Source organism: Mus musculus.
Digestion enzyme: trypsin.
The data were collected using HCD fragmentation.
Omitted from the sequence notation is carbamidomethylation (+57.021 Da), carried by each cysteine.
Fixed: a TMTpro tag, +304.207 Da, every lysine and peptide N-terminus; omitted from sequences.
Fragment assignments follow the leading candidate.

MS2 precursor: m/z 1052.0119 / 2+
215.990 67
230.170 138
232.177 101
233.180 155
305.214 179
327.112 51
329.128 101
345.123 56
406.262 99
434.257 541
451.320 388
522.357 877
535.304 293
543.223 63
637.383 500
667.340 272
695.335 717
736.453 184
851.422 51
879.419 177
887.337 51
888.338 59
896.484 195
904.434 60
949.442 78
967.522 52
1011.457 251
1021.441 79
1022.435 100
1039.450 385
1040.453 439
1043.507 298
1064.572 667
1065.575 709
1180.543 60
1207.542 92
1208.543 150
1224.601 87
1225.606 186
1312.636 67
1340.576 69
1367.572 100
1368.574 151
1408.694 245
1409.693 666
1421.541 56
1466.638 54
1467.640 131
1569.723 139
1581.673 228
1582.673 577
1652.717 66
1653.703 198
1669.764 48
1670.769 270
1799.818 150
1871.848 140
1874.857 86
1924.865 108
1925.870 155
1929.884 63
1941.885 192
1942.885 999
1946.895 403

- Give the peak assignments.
  m/z 305.214: tag ion
m/z 327.112: int. CPS-H2O
m/z 329.128: int. CPA
m/z 345.123: int. CPS
m/z 406.262: a1
m/z 434.257: b1
m/z 451.320: y1
m/z 522.357: y2
m/z 535.304: b2
m/z 543.223: int. PACVD
m/z 637.383: y3
m/z 667.340: a3
m/z 695.335: b3
m/z 736.453: y4
m/z 851.422: a5
m/z 879.419: b5
m/z 896.484: y5
m/z 967.522: y6
m/z 1011.457: a6
m/z 1021.441: b6-H2O
m/z 1039.450: b6
m/z 1040.453: b6 M+1
m/z 1043.507: p-NH3++
m/z 1064.572: y7
m/z 1065.575: y7 M+1
m/z 1207.542: b8
m/z 1224.601: y8
m/z 1367.572: b9
m/z 1368.574: b9 M+1
m/z 1408.694: y10
m/z 1466.638: b10
m/z 1581.673: b11
m/z 1652.717: b12
m/z 1669.764: y12

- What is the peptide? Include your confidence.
  ETCPSCPACVDAK
Posterior probability: 99%
Other possibilities: none close

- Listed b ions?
  b1, b2, b3, b5, b6, b8, b9, b10, b11 and b12.

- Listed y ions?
  y1, y2, y3, y4, y5, y6, y7, y8, y10 and y12.